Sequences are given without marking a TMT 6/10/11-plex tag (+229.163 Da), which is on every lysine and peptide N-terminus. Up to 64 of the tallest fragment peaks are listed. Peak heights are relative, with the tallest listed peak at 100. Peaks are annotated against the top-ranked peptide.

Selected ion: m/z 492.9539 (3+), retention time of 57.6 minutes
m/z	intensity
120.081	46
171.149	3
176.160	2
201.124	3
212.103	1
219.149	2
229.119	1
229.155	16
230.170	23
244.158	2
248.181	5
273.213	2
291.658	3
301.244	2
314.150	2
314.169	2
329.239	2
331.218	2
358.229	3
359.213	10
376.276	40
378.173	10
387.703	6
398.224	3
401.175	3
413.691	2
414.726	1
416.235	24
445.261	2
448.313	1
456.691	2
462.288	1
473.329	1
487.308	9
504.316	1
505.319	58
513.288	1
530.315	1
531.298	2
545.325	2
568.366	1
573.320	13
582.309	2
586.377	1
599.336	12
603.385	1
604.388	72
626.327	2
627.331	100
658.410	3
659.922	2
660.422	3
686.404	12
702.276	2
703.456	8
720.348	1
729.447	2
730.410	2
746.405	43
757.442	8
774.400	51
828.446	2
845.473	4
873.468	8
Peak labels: 120.081 imm F; 201.124 internal VE-CO; 212.103 internal PN; 229.119 internal VE; 230.170 whole tag; 244.158 y2-H2O++; 331.218 a1; 359.213 b1; 376.276 y1; 398.224 b2-H2O; 416.235 b2; 487.308 y2-H2O; 505.319 y2; 513.288 b3; 586.377 y3-H2O; 599.336 a4; 604.388 y3; 627.331 b4; 703.456 y4; 746.405 a5; 774.400 b5; 845.473 a6; 873.468 b6
Top hit: EGPNFVVEK
ID confidence: 0.99
Molecular formula: C62[13C]8H111N13[15N]2O19
Calculated monoisotopic mass: 1475.8390 Da
Precursor mass error: +0.6 ppm
Intensity explained: 80%
Neutral mass: 1475.840 Da

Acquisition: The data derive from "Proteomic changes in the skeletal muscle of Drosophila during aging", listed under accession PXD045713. The sample was prepared from Drosophila melanogaster. Recorded for this sample: run type: fraction series; strain: w1118; material: thorax (skeletal muscle), male; mixed conditions: age 1 week and 8 weeks; fraction: 14. Digestion was done with trypsin. How were the spectra acquired? On Orbitrap Fusion, using HCD.